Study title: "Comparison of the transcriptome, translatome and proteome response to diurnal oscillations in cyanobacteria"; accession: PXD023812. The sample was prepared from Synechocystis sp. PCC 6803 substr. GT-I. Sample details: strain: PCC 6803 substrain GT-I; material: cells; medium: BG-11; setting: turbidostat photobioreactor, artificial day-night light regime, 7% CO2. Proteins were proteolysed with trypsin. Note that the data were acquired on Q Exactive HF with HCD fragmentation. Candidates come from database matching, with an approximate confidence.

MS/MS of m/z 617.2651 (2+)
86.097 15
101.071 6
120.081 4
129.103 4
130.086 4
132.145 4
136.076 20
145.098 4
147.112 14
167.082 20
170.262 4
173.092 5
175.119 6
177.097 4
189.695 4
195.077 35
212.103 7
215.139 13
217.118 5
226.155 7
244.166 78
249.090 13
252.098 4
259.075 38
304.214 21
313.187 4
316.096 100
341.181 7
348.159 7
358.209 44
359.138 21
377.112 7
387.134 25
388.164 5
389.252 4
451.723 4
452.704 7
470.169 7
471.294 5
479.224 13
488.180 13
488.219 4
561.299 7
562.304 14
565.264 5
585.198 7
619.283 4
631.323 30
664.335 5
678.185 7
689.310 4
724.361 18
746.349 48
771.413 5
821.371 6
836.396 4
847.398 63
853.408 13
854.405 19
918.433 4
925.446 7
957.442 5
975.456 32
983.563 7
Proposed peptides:
1. [Gln->pyro-Glu]-QM[Oxidation]GATDC[Carbamidomethyl]INPK	0.99
Elemental formula: C49H80N14O19S2 | Calculated mass: 1232.5166 Da | Precursor error: -0.7 ppm | Share of listed intensity explained: 71% | Bonds covered: 9 of 10 | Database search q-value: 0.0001 | From protein: S-(hydroxymethyl)glutathione dehydrogenase (frmA, P73138) | Stretches of unproven order: Q1-M2
Fragment ions: {"imm(L/I)": 86.097, "imm(Q)": 101.071, "y1-H2O": 129.103, "y1-NH3": 130.086, "internal-AT-CO": 145.098, "y1": 147.112, "internal-AT": 173.092, "b2-CH4SO": 195.077, "internal-NP": 212.103, "y2-H2O": 226.155, "y2": 244.166, "b3-CH4SO": 252.098, "b2": 259.075, "b3": 316.096, "y3-NH3": 341.181, "y3": 358.209, "a4": 359.138, "internal-TDC[Carbamidomethyl]": 377.112, "b4": 387.134, "internal-C[Carbamidomethyl]IN": 388.164, "b5-H2O": 470.169, "y4": 471.294, "y9-H2O^2": 479.224, "b5": 488.180, "b6-H2O": 585.198, "y5": 631.323, "y6": 746.349, "y7": 847.398, "y8": 918.433, "y9-H2O": 957.442, "y9": 975.456}